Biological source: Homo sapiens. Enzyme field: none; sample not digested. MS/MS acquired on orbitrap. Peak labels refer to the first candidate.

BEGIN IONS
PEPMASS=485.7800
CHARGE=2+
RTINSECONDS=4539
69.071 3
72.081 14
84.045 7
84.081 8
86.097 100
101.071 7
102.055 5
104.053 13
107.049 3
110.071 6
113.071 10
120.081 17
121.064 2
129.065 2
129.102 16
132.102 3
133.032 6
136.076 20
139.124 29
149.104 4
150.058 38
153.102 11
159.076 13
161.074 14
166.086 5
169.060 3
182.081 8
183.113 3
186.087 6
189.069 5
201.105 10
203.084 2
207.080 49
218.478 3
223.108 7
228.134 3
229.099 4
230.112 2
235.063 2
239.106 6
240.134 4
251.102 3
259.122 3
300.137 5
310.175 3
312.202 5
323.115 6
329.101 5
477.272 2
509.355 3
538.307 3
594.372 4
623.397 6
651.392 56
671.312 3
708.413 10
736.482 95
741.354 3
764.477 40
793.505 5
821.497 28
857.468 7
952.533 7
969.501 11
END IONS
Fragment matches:
150.058	y(1) +M
207.080	y(2) +G
857.468	y(9)
594.372	b(6)
651.392	b(7) +G
764.477	b(8) +I
821.497	b(9) +G
189.069	y(2)-H2O
623.397	a(7)
736.482	a(8)
793.505	a(9)
228.134	int(GLG)
538.307	int(PRGLGG)
86.097	imm L/I
104.053	imm M
Putative peptide: LPRGLGGIGM [0.99]
Formula: C42H75N13O11S | Precursor error: +2.5 ppm | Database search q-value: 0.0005 | Protein's organism: Homo sapiens | Residues whose order the peaks leave open: P2-G6